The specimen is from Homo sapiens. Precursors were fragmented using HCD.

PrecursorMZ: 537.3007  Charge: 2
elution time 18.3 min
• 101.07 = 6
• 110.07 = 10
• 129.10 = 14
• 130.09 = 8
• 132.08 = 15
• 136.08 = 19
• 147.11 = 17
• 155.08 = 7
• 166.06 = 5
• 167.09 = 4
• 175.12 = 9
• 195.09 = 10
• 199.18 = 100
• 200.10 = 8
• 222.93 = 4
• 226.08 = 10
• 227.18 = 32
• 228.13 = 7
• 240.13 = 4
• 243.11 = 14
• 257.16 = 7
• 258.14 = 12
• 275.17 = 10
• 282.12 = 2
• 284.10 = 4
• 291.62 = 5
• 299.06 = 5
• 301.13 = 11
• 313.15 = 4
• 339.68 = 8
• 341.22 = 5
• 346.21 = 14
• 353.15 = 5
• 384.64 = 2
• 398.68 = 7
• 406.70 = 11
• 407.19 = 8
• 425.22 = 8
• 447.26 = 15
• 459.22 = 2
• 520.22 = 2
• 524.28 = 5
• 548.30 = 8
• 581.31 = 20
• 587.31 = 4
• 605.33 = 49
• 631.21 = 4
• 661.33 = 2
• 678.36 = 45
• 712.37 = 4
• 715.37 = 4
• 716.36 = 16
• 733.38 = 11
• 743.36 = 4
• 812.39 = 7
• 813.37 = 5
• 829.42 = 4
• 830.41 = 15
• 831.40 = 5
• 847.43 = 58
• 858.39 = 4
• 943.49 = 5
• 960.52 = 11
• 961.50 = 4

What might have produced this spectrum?
LLNQGTTAQK, 0.99

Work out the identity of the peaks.
Q immonium (101.07) | y1-H2O (129.10) | y1-NH3 (130.09) | y1 (147.11) | a2 (199.18) | internal-AQ (200.10) | b2 (227.18) | internal-LN (228.13) | internal-NQ (243.11) | y2-H2O (257.16) | y2-NH3 (258.14) | y2 (275.17) | b3 (341.22) | y3 (346.21) | y4 (447.26) | y5 (548.30) | y6-H2O (587.31) | y6 (605.33) | y7-H2O (715.37) | y7-NH3 (716.36) | y7 (733.38) | y8-H2O (829.42) | y8-NH3 (830.41) | y8 (847.43) | y9-NH3 (943.49)
Looks chimeric with: YHGHSM(ox)SDPGVSYR, 3+, precursor 536.90. Ions: y1 (175.12) | b2 (301.13) | y3 (425.22) | y4 (524.28) | y5 (581.31) | y6 (678.36)